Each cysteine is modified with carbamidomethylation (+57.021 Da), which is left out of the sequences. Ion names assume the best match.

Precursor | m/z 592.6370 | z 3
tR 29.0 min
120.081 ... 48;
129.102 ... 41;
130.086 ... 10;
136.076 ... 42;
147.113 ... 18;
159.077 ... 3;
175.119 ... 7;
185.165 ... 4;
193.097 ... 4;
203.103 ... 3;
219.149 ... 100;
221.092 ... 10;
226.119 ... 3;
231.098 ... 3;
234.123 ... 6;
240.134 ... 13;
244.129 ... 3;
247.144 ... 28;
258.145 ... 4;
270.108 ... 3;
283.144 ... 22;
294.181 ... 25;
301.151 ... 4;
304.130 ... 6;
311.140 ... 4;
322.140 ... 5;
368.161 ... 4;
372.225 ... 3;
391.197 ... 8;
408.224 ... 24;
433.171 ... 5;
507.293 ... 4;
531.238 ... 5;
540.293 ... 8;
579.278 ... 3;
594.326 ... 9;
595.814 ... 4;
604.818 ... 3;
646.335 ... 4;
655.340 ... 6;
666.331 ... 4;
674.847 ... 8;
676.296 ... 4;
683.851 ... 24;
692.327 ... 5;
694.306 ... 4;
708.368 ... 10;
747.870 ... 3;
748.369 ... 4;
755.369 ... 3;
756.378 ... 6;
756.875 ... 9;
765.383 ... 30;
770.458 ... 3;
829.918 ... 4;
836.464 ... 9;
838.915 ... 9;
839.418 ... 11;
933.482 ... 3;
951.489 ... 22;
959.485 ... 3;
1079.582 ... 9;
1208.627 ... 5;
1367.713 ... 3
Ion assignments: y_1 +K at 147.113, y_2 +F at 294.181, y_3 +N at 408.224, y_4 +V at 507.293, y_5 +S at 594.326, y_6 +N at 708.368, y_7 +K at 836.464, y_8 +D at 951.489, y_9 +K at 1079.582, y_9++ at 540.293, y_10 +E at 1208.627, y_10++ at 604.818, y_11++ +T at 655.340, y_12++ +G at 683.851, y_13++ +Y at 765.383, y_14++ +F at 838.915, b_2 +VF at 247.144, y_1-H2O at 129.102, y_1-NH3 at 130.086, y_3-NH3 at 391.197, y_8-H2O at 933.482, y_10-H2O++ at 595.814, y_11-H2O++ at 646.335, y_12-H2O++ at 674.847, y_13-H2O++ at 756.378, y_13-NH3++ at 756.875, y_14-H2O++ at 829.918, a_2 at 219.149, int(GT) at 159.077, int(YG-CO) at 193.097, int(TE-CO) at 203.103, int(YG) at 221.092, int(TE) at 231.098, int(EK-H2O) at 240.134, int(KD) at 244.129, int(EK) at 258.145, int(FY-CO) at 283.144, int(NSV) at 301.151, int(YGT-H2O) at 304.130, int(FY) at 311.140, int(YGT) at 322.140, int(FYG) at 368.161, int(KDK) at 372.225, immonium F at 120.081, immonium Y at 136.076, y_14++ isotope at 839.418
Possible peptides: {"VFYGTEKDKNSVNFK": 0.99}
Mods: none; Calculated monoisotopic mass: 1774.8890 Da; Bonds covered: 14 of 14; Protein match: X-ray repair cross-complementing protein 6 (XRCC6, P12956); Observed mass: 1774.889 Da

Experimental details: The biological source of the sample is Homo sapiens. The sample: clinical group: histologically normal; time: fetal; material: ovary; extract: basic reversed-phase peptide fractionation; method: basic reversed-phase fractionation, LTQ Orbitrap Elite; fraction: 12. How were the ions fragmented? By HCD.